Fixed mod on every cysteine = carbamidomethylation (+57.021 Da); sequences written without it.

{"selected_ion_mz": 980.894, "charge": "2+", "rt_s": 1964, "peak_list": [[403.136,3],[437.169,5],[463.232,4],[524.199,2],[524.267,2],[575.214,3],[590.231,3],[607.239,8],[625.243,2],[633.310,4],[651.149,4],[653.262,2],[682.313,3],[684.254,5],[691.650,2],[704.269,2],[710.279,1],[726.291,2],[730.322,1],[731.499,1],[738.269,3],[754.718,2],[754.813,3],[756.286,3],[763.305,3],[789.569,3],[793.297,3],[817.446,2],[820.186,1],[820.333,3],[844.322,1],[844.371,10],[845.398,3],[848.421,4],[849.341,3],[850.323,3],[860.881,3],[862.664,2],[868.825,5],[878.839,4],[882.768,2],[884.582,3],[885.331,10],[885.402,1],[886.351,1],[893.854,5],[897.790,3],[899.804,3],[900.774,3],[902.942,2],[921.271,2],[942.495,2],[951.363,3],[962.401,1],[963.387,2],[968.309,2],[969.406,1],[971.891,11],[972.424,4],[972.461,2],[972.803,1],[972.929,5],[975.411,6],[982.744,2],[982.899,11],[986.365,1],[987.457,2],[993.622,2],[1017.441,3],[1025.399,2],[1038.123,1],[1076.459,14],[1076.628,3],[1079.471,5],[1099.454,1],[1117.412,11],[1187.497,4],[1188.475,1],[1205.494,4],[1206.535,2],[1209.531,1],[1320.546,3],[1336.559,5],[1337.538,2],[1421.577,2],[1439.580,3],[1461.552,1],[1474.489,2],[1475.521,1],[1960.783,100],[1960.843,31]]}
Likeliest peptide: SAYDSTMETMNY(ph)AQIR
Conf.: secure, 99%
Chemical formula: C78H122N21O32PS2; Intensity explained: 50%; Cleavages seen: 10 of 15
Peak identities:
730.322  y5
844.371  y6
975.411  y7
1076.459  y8
1205.494  y9
1336.559  y10
820.333  y13++
437.169  b4
524.199  b5
625.243  b6
756.286  b7
885.331  b8
986.365  b9
1117.412  b10
1474.489  b12
1187.497  y9-H2O
1188.475  y9-NH3
710.279  y11-H2O++
607.239  b6-H2O
738.269  b7-H2O
971.891  prec-H2O++
1960.783  prec

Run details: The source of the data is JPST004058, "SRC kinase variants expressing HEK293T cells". Sampled organism(s): Homo sapiens. The sample: strain: HEK293T; material: cell lysate; extract: TiO2 phosphopeptide enrichment. For digestion, trypsin was used.